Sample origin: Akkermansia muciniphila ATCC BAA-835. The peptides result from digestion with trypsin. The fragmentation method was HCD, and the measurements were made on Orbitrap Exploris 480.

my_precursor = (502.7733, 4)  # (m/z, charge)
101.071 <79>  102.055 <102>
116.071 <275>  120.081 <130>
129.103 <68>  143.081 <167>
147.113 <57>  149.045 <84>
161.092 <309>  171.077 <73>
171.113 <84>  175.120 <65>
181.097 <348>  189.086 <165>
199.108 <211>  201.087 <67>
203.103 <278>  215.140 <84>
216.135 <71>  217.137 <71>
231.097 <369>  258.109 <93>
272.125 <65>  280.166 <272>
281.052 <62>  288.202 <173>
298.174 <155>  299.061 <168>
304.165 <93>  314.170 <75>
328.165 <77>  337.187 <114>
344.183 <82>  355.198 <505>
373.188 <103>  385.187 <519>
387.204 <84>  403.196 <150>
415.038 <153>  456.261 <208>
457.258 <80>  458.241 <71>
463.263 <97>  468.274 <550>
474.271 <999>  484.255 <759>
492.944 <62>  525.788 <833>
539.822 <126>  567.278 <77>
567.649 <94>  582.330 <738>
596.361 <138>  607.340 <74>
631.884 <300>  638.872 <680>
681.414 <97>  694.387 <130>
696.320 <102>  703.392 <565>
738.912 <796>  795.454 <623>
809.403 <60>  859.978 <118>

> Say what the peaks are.
525.79 [y8^2+], 738.91 [y12^2+], 582.33 [y9^2+], 638.87 [y10^2+], 795.45 [y13^2+], 703.39 [y11^2+], 468.27 [y7^2+], 231.10 [internal TE], 161.09 [a2], 203.10 [internal TT], 288.20 [y2], 189.09 [b2], 694.39 [y11-H2O^2+], 120.08 [imm. F], 859.98 [y14^2+], 102.06 [imm. E], 344.18 [internal TEL], 314.17 [internal ELA], 607.34 [y15^3+], 171.08 [b2-H2O], 216.14 [internal SK], 201.09 [internal AE], 175.12 [y1], 272.13 [b3-H2O], 492.94 [y12^3+]

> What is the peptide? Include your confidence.
STTELAELIDSKFRELR
Reliability: very strong